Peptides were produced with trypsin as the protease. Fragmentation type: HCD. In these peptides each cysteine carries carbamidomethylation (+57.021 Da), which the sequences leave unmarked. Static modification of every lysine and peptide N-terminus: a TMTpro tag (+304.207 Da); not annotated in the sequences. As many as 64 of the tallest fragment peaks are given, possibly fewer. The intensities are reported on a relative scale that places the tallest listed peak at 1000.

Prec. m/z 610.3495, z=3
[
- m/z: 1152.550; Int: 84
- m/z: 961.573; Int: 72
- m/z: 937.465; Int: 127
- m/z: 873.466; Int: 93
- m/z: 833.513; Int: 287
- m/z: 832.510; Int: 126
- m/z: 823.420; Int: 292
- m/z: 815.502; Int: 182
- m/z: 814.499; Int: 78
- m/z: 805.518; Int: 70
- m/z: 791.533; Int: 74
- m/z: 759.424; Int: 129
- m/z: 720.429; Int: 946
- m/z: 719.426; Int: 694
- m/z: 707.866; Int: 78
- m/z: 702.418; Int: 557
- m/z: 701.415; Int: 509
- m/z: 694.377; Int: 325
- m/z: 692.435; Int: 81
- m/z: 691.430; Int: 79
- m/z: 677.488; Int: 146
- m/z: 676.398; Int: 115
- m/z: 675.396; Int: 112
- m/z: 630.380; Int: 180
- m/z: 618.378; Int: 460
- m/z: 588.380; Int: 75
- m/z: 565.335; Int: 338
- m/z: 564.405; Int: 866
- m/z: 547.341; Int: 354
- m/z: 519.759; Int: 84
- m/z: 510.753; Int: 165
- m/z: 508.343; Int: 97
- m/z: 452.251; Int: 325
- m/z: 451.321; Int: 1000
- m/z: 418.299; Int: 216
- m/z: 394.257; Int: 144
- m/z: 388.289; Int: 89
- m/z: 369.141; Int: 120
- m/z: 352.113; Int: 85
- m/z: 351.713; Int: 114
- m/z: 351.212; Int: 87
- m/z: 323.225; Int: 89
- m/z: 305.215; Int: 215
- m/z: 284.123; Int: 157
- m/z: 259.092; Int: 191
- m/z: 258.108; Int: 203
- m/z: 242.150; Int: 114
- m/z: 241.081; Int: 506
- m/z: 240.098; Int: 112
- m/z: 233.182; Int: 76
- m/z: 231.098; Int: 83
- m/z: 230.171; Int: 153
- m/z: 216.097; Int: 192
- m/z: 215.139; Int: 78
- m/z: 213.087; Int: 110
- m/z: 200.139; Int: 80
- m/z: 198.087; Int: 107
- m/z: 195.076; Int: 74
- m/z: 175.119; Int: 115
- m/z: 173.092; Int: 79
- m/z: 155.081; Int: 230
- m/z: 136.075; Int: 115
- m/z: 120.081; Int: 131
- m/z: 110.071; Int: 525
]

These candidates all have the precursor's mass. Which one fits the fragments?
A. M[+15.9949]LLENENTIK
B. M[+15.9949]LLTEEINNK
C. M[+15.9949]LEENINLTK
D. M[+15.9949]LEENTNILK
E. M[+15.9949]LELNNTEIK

Option: D; peptide: M[+15.9949]LEENTNILK.

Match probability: 0.99
Assigned peaks:
451.321 y1
564.405 y2
565.335 b2
452.251 b1
694.377 b3
823.420 b4
305.215 intact tag
630.380 b3-CH4SO
677.488 y3
759.424 b4-CH4SO
937.465 b5
873.466 b5-CH4SO
1152.550 b7
791.533 y4